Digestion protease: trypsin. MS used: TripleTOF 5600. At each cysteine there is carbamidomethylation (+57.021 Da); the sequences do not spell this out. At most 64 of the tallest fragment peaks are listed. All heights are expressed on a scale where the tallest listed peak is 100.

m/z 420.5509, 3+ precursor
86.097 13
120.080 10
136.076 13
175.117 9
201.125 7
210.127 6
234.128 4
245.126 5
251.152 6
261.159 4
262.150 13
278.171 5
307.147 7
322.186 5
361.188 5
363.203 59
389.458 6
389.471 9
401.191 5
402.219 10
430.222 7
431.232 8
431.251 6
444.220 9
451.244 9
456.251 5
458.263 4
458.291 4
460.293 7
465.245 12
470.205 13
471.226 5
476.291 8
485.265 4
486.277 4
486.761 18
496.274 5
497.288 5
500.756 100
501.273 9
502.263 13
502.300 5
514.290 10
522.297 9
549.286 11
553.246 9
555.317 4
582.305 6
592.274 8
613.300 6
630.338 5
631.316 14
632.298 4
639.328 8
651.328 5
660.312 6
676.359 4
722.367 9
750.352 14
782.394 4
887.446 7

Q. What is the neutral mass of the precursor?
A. A neutral mass of 1258.631 Da follows from (m/z − 1.00728) × 3.

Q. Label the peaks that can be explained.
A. y_1+ 175.117, y_2+ 322.186, y_3++ 210.127, y_4+ 582.305, y_5+ 639.328, y_7+ 887.446, y_7++ 444.220, b_2+ 201.125, y_3-NH3+ 402.219, y_8-NH3++ 471.226, b_5-H2O+ 456.251, imm. F 120.080, imm. Y 136.076

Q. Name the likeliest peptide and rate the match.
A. TVTATFGYPFR
Confidence in the match: 0.99

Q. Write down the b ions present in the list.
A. b2.

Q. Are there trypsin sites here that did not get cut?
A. Zero.